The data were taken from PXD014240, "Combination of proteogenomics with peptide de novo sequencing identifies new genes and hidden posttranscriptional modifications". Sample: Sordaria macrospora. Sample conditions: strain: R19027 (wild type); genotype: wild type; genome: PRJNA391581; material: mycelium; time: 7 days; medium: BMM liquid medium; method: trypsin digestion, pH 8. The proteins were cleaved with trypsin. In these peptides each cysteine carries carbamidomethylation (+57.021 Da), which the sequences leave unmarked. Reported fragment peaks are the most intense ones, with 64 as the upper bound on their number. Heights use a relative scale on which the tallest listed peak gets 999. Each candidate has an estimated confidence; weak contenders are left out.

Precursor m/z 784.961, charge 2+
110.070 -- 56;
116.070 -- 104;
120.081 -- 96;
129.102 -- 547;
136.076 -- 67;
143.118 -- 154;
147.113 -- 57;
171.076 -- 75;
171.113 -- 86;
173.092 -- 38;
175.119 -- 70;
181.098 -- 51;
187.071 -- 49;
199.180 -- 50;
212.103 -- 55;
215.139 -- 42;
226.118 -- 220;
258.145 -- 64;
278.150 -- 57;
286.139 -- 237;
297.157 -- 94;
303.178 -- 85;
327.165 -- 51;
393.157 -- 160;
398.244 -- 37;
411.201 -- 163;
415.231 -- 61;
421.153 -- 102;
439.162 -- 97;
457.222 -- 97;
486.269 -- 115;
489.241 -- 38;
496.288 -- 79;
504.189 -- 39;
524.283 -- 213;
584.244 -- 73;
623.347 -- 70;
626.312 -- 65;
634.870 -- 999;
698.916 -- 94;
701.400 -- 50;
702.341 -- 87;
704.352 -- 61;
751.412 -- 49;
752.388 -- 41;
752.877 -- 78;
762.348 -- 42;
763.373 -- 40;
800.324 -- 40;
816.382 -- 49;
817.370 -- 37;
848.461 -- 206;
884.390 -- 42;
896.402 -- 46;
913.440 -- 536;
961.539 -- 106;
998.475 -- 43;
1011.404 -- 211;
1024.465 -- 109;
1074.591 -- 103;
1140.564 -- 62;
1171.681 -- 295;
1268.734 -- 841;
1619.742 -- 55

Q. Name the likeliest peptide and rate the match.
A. ATKPPLLFLVGEQR [very strong]

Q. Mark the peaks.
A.
120.081 Imm-F
173.092 b2
175.119 y1
286.139 int(VGE)
303.178 y2
489.241 y4
634.870 y11 2+
698.916 y12 2+
848.461 y7
961.539 y8
1171.681 y10
1268.734 y11

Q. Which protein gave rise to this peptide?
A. Tetrapyrrole biosynthesis uroporphyrinogen III synthase domain-containing protein (SMACR_03490, A0A8S8ZJ85), residues 154 to 167.

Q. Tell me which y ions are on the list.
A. y1, y2, y4, y7, y8, y10, y11 and y12.

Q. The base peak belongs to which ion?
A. The signal at m/z 634.870 corresponds to y11 2+, namely the last 11 residues (PPLLFLVGEQR), charge 2+.

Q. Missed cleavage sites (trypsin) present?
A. None were missed.